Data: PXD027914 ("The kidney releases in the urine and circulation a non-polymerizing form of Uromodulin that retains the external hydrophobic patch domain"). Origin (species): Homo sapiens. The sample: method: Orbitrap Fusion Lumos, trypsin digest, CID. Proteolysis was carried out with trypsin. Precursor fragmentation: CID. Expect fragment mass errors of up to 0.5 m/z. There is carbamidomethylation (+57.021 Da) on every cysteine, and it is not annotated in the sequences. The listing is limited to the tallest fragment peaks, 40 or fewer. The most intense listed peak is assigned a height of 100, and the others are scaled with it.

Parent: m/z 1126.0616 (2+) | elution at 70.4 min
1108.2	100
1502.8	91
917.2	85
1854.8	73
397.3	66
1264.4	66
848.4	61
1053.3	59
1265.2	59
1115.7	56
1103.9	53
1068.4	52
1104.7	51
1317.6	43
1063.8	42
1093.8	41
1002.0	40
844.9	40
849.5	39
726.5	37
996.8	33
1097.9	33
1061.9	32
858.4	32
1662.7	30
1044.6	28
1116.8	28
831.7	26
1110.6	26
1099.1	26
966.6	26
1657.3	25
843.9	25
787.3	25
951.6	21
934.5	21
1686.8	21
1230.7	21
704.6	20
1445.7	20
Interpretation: VGYVSGWGQSDNFKLTDHLK - 99%
Theoretical neutral mass: 2250.1069 Da
Precursor mass error: +0.8 ppm
Share of listed intensity explained: 42%
Protein match: Haptoglobin-related protein (HPR, P00739)
Protein positions: 220-239
Observed mass: 2250.109 Da
Residues whose order the peaks leave open: V1-Y3, S5-G6, N12-K14, L15-D17
Fragment ions: y(3) (397.3), y(6) (726.5), y(14)²⁺ (844.9), y(16)²⁺ (917.2), b(9) (934.5), y(17)²⁺ (966.6), b(18)²⁺ (996.8), b(19)²⁺ (1053.3), y(9) (1115.7), y(9) 13C (1116.8), y(10) (1230.7), y(11) (1317.6), y(12) (1445.7), y(13) (1502.8), b(17) (1854.8)